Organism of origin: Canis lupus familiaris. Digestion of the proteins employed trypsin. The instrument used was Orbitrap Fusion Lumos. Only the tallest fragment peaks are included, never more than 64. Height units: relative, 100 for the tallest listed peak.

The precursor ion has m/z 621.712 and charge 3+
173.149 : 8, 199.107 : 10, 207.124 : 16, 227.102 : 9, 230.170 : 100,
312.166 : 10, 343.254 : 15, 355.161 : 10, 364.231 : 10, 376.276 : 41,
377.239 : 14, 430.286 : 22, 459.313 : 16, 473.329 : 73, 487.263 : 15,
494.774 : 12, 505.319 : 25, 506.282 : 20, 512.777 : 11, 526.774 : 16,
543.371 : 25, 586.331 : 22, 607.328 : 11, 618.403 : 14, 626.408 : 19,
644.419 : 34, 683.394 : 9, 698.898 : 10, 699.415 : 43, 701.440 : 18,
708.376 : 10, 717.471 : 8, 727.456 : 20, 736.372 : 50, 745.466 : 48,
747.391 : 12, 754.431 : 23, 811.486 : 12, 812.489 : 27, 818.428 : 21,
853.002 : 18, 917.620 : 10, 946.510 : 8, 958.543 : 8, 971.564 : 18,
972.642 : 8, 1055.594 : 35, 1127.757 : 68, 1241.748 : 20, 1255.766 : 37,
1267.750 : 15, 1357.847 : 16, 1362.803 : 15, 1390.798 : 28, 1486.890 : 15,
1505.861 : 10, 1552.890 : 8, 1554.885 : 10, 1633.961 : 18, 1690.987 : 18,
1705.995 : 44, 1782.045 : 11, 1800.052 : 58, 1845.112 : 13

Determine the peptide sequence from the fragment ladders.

The precursor is at m/z 621.712, its charge is 3+, and its neutral mass is 1862.114 Da.

y series (read from the C-terminus; start 19.018, water plus a proton):
y1 376.276: +357.258 = K(+229.16)
y2 473.329: +97.053 = P
y4 917.620: +444.291 = a gap, perhaps K(+229.16) + S
y6 1127.757: +210.137 = a gap, perhaps L/I + P
y8 1357.847: +230.090 = a gap, perhaps E + T, or M + V
y9 1486.890: +129.043 = E
The whole peptide (MH+) lies 376.23 above the last y ion, matching F with the terminal +229.16

b ladder, read from the N-terminal end, beginning with a proton (1.007):
b1 377.239: +376.232 = F with the terminal +229.16
b2 506.282: +129.043 = E
b3 607.328: +101.046 = T
b4 736.372: +129.044 = E
b6 946.510: +210.138 = a gap, perhaps L/I + P
b8 1390.798: +444.288 = a gap, perhaps K(+229.16) + S
Remainder from the last b ion to MH+ minus water: 454.31 = a gap, perhaps K(+229.16) + P

Together the steps give [+229.1629]-FETE<gap 210.138><gap 444.288>PK[+229.1629], with each open stretch written as its mass.

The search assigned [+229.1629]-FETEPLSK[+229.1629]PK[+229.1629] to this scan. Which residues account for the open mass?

- PL: calculated 210.137, observed 210.138
- SK[+229.1629]: calculated 444.290, observed 444.288
Whole peptide: calculated 1862.112 Da, measured 1862.114.

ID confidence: firm, 99%
Identified fragments: 230.170 is tag ion; 376.276 is y1; 377.239 is b1; 459.313 is y4++; 473.329 is y2; 506.282 is b2; 607.328 is b3; 708.376 is a4; 736.372 is b4; 917.620 is y4; 946.510 is b6; 1127.757 is y6; 1357.847 is y8; 1362.803 is a8; 1390.798 is b8; 1486.890 is y9